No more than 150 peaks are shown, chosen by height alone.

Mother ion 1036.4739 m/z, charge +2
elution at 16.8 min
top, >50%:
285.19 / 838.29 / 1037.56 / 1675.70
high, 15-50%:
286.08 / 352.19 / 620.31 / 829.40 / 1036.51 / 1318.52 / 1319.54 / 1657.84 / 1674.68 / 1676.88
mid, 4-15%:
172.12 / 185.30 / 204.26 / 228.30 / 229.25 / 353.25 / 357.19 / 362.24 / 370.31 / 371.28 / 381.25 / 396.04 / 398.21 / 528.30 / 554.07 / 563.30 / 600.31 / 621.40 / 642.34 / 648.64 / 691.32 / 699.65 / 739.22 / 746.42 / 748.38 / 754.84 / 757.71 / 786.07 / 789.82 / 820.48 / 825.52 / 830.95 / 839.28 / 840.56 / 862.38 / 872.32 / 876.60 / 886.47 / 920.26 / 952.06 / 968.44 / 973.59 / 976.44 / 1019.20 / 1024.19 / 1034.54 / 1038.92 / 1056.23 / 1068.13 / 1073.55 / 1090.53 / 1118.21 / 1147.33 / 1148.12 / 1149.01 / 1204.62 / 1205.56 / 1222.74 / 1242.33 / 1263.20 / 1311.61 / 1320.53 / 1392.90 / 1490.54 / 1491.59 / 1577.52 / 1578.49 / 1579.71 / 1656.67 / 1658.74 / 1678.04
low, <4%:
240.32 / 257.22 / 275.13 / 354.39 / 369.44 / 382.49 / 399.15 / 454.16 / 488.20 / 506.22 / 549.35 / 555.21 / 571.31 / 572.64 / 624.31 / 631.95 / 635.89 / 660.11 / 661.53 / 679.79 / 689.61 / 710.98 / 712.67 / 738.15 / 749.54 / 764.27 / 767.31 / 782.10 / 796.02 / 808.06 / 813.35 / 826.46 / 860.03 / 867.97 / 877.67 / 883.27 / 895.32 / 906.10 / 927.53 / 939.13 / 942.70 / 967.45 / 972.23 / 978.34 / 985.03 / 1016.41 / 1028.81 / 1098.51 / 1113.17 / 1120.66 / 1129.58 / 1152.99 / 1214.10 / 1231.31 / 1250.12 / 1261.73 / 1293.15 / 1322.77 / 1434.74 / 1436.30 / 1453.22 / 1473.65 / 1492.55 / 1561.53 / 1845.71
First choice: INGIPSGDGGGGGGGGNGAGGGSSQK [99%]
Chemical formula: C80H130N30O35
Precursor error: +0.8 ppm
Share of listed intensity explained: 35%
Bonds covered: 17 of 25
Precursor neutral mass: 2070.933 Da
Order not shown by the fragments: I1-N2, G7-D8, G22-S23, Q25-K26
Identified fragments:
* 275.13 = y2
* 362.24 = y3
* 506.22 = y5
* 563.30 = y6
* 620.31 = y7
* 691.32 = y8
* 748.38 = y9
* 862.38 = y10
* 976.44 = y12
* 1090.53 = y14
* 1204.62 = y16
* 1318.52 = y18
* 1490.54 = y20
* 789.82 = y21 2+
* 1674.68 = y22
* 838.29 = y22 2+
* 228.30 = b2
* 285.19 = b3
* 398.21 = b4
* 1016.41 = y13-NH3
* 1129.58 = y15-H2O
* 1473.65 = y20-NH3
* 1656.67 = y22-H2O
* 381.25 = b4-NH3
* 1434.74 = b19-H2O
* 370.31 = a4
* 840.56 = a10
* 399.15 = b4 isotope
* 749.54 = y9 isotope
* 1319.54 = y18 isotope

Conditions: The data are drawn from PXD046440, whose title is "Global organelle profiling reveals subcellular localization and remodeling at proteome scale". The study covers Homo sapiens and Human coronavirus OC43. The study maps the subcellular location of human proteins by immuno-capture of organelles and subcellular structures from HEK293 cells carrying CRISPR-introduced endogenous tags, followed by mass spectrometry. It also profiles how protein localization changes after infection with coronavirus OC43. A centrifugation-based nuclear/organelle/cytosol fractionation complements the immunoprecipitations. Conditions of this sample: strain: HEK293; material: cells. For digestion, trypsin was used. MS instrument: Orbitrap Fusion Lumos | fragmentation: HCD. Fragment m/z values are accurate only to about 0.5.